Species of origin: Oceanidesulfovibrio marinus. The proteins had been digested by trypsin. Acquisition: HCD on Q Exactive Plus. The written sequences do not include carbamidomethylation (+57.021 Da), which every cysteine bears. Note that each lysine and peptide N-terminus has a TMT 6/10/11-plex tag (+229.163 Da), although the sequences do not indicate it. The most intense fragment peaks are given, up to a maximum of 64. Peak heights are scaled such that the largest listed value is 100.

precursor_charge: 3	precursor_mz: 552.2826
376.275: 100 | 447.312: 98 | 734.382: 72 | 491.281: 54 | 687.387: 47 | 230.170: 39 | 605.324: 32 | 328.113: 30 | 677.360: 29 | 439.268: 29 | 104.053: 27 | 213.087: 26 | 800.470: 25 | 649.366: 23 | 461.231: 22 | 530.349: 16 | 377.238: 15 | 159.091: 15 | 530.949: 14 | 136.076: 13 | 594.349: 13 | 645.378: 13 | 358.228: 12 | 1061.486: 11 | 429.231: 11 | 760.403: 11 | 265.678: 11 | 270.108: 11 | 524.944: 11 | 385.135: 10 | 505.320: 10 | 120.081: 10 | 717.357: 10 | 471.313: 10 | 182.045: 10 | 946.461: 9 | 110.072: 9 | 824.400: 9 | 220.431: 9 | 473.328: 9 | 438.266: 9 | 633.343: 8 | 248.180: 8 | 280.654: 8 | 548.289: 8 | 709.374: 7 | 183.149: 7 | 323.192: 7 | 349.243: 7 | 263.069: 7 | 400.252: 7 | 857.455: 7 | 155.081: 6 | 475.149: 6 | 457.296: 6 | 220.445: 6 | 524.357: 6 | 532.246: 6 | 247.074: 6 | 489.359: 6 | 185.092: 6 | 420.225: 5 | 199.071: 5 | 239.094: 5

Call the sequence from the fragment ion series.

In neutral form, the 3+ precursor at m/z 552.2826 has a mass of 1653.826 Da.

Starting from water plus a proton (19.018), the y series reads from the C-terminus:
y1 376.275: +357.257 = K(+229.16)
y2 447.312: +71.037 = A
y3 594.349: +147.037 = M(+15.99)
y4 709.374: +115.025 = D
y5 824.400: +115.026 = D
From the final y ion to the whole peptide (MH+): 830.43 = a gap, left open

b ladder, read from the N-terminal end, beginning with a proton (1.007):
b1 377.238: +376.231 = F with the terminal +229.16
b2 491.281: +114.043 = N
b3 677.360: +186.079 = W
b4 734.382: +57.022 = G
b6 946.461: +212.079 = a gap, perhaps D + P
b7 1061.486: +115.025 = D
The gap from the last b ion to the whole peptide (MH+, less water) is 575.34, which corresponds to a gap, left open

From b 734.382, y 824.400 and the neutral mass: 97.06 = P

The matched sequence, FNWGPDDM(ox)AK, has a theoretical mass of 1653.823 Da.

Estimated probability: 0.99
Identified fragments:
y1: 376.28
y2: 447.31
b4: 734.38
b2: 491.28
intact tag: 230.17
int PDD: 328.11
b3: 677.36
immonium M: 104.05
int PD: 213.09
a3: 649.37
y6++: 461.23
y3-CH4SO: 530.35
b1: 377.24
immonium W: 159.09
precursor-CH4SO+++: 530.95
y3: 594.35
y4-CH4SO: 645.38
b7: 1061.49
y6-CH4SO++: 429.23
y5-CH4SO: 760.40
int GPD: 270.11
int GPDD: 385.14
immonium F: 120.08
b4-NH3: 717.36
b6: 946.46
y5: 824.40
y4: 709.37
a1: 349.24
int DM(ox): 263.07
y6-CH4SO: 857.46
int GP: 155.08
int PDDM(ox): 475.15
int PD-CO: 185.09